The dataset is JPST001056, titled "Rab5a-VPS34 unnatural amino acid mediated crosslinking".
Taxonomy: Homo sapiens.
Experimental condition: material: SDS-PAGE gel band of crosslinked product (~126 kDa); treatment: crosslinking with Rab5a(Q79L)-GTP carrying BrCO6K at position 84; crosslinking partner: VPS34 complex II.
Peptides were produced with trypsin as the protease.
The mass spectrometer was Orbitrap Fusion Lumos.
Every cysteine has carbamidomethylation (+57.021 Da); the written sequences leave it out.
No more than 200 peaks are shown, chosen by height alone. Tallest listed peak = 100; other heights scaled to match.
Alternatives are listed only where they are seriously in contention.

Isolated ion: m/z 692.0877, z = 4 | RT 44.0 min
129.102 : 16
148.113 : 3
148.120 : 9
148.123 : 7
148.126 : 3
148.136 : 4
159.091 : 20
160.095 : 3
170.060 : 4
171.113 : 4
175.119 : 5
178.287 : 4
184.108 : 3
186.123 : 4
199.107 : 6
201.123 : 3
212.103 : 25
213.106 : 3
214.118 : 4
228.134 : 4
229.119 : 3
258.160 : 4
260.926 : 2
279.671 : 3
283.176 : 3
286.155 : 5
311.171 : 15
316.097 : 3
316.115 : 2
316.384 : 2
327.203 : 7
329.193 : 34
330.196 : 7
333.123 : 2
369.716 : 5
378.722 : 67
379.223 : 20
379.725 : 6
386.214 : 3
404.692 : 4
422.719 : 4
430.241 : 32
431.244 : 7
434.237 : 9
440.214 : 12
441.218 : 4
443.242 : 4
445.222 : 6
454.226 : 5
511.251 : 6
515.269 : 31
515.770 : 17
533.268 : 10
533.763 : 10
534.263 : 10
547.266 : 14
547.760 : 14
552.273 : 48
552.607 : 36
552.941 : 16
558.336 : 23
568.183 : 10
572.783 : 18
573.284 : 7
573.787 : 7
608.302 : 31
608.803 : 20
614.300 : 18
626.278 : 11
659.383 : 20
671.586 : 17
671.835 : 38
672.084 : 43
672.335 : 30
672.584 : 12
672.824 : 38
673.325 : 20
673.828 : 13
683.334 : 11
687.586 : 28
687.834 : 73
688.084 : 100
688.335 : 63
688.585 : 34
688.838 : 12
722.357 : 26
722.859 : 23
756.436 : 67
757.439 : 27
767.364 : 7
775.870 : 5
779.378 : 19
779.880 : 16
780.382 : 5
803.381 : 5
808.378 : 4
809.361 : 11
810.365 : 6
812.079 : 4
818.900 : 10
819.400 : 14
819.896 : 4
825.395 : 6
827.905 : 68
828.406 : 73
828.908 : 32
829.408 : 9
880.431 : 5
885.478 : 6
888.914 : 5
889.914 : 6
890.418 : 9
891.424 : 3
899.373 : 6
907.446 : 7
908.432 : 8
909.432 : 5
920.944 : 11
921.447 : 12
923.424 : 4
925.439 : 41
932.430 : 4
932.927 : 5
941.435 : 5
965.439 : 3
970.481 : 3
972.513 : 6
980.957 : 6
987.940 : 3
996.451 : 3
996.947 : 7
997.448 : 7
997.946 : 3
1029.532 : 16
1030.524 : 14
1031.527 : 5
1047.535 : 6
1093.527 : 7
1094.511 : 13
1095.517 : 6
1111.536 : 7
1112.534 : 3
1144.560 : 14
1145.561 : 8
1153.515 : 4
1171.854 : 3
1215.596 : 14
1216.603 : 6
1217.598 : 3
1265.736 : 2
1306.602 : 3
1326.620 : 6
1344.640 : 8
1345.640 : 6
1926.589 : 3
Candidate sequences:
- QGM[Oxidation]HDLKVWPNVEADGSEPTKTPGR (secure)
Modifications: oxidation on M3
Formula: C118H185N35O40S
Matched intensity: 80%
Bond coverage: 18 of 24
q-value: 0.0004
From protein: Phosphatidylinositol 3-kinase catalytic subunit type 3 (PIK3C3, Q8NEB9)
Species: Homo sapiens
Observed mass: 2764.322 Da
What each peak is: 159.09 is W immonium, 160.10 is W immonium 13C, 171.11 is internal-PT-28, 175.12 is y1, 184.11 is internal-PN-28, 186.12 is internal-NV-28, 199.11 is internal-PT, 201.12 is internal-DL-28, 212.10 is internal-PN, 213.11 is internal-PN 13C, 214.12 is internal-NV, 229.12 is internal-DL, 258.16 is internal-VW-28, 279.67 is y5^2, 286.16 is internal-VW, 311.17 is internal-PNV, 316.10 is b3-17, 316.12 is internal-EAD, 327.20 is internal-PTK, 329.19 is y3, 330.20 is y3 13C, 333.12 is b3, 369.72 is y7-18^2, 378.72 is y7^2, 379.22 is y7^2 13C, 379.73 is y7^2 13C2, 404.69 is b7-18^2, 430.24 is y4, 431.24 is y4 13C, 434.24 is y8-18^2, 440.21 is internal-PNVE, 441.22 is internal-PNVE 13C, 443.24 is y8^2, 454.23 is b8-18^2, 511.25 is internal-PNVEA, 515.27 is y10^2, 515.77 is y10^2 13C, 547.27 is b9-18^2, 547.76 is b9-17^2, 552.27 is y16^3, 552.61 is y16^3 13C, 552.94 is y16^3 13C2, 558.34 is y5, 568.18 is b5-17, 572.78 is y11^2, 573.28 is y11^2 13C, 573.79 is y11^2 13C2, 608.30 is y12^2, 608.80 is y12^2 13C, 614.30 is y17^3, 626.28 is internal-PNVEAD, 659.38 is y6, 672.82 is y13^2, 673.33 is y13^2 13C, 673.83 is y13^2 13C2, 687.59 is p-18^4, 687.83 is p-17^4, 688.08 is p-17^4 13C, 688.34 is p-17^4 13C2, 688.59 is p-17^4 13C3, 722.36 is y14^2, 722.86 is y14^2 13C, 756.44 is y7, 757.44 is y7 13C, 767.36 is b13-17^2, 775.87 is b13^2, 779.38 is y15^2, 779.88 is y15^2 13C, 780.38 is y15^2 13C2, 808.38 is b7-18, 809.36 is b7-17, 810.37 is b7-17 13C, 818.90 is y16-18^2, 819.40 is y16-18^2 13C, 819.90 is y16-18^2 13C2, 827.91 is y16^2, 828.41 is y16^2 13C, 828.91 is y16^2 13C2, 829.41 is y16^2 13C3, 885.48 is y8, 907.45 is b8-18, 908.43 is b8-17, 909.43 is b8-17 13C, 920.94 is y17^2, 921.45 is y17^2 13C, 970.48 is y18^2, 972.51 is y9, 996.45 is b18-18^2, 996.95 is b18-17^2, 997.45 is b18-17^2 13C, 997.95 is b18-17^2 13C2, 1029.53 is y10, 1047.54 is b9-64, 1093.53 is b9-18, 1094.51 is b9-17, 1095.52 is b9-17 13C, 1111.54 is b9, 1112.53 is b9 13C, 1144.56 is y11, 1145.56 is y11 13C, 1215.60 is y12, 1216.60 is y12 13C, 1217.60 is y12 13C2, 1326.62 is y13-18, 1344.64 is y13, 1345.64 is y13 13C